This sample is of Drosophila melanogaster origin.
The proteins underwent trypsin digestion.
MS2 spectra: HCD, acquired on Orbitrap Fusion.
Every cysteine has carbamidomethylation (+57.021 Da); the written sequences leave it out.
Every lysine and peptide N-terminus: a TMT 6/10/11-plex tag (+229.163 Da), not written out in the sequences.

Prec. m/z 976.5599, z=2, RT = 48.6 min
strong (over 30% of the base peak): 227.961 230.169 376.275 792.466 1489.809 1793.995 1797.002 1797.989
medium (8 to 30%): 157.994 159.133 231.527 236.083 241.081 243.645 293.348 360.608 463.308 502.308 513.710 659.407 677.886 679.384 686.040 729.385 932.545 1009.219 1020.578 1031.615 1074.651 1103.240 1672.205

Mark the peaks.
y1 at 376.275, y2 at 463.308, y4 at 679.384, y5 at 792.466, y7 at 1020.578, b4 at 932.545, b5 at 1031.615, b9 at 1489.809, tag ion at 230.169

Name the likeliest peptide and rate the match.
SEEKVELSESK [99%]

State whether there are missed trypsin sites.
The sequence shows 1: after K4.

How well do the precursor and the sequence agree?
Calculated m/z: 976.5614; error: -1.5 ppm.

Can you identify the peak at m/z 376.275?
The annotation at m/z 376.275 is y1, which stands for the last residue (K), charge 1+.

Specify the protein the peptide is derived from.
MIP08601p (Tm1-RA, C1C3D3), residues 147 to 157; the same sequence is also encoded elsewhere (other genes: 1).